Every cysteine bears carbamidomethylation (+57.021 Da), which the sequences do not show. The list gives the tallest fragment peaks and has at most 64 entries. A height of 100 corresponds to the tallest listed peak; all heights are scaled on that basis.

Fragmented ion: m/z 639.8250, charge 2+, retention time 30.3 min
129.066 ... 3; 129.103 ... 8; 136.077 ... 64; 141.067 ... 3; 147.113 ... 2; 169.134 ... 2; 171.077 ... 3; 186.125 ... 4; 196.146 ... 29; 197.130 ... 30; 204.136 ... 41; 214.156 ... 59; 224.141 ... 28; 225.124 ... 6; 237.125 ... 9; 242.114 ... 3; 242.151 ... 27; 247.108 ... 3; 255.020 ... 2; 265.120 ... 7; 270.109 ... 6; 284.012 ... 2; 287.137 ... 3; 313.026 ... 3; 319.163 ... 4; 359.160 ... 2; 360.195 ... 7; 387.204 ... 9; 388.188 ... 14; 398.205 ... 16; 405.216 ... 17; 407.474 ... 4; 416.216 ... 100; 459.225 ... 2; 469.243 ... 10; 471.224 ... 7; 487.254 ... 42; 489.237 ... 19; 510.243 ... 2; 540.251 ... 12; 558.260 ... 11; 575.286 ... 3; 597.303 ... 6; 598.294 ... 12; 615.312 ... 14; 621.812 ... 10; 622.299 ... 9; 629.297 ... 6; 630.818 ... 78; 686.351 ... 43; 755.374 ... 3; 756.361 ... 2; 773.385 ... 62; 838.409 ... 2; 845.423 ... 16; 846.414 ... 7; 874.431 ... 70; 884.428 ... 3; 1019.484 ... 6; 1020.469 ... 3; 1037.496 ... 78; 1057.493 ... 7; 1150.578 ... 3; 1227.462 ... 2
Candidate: QLYTSAQAPDGK
Reliability: secure
Elemental formula: C55H87N15O20
Monoisotopic mass: 1277.6252 Da
Protein match: Noelin-2 (OLFM2, O95897)
Location: 32-43
Observed mass: 1277.635 Da
Identified fragments: y4 (416.22); y10 (1037.50); prec-18^2 (630.82); y9 (874.43); immonium Y (136.08); y8 (773.39); a2 (214.16); y7 (686.35); y5 (487.25); y2 (204.14); b2-18 (224.14); b2 (242.15); b4-17 (489.24); b3 (405.22); y4-18 (398.21); b8-18 (845.42); b3-17 (388.19); y6 (615.31); y5-18 (469.24); b3-18 (387.20); int YT-28 (237.13); y1-18 (129.10); int YT (265.12); b10-18 (1057.49); b2-17 (225.12); y10-18 (1019.48); int PDG (270.11); y6-18 (597.30); y2-18 (186.13); y3 (319.16); y11 (1150.58); int SAQ (287.14); int YT-18 (247.11); y10-17 (1020.47); y8-18 (755.37); b5-18 (575.29); y1 (147.11); y8-17 (756.36); y10-18^2 (510.24)

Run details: Sampled organism(s): Homo sapiens. Tandem mass spectra were obtained by HCD.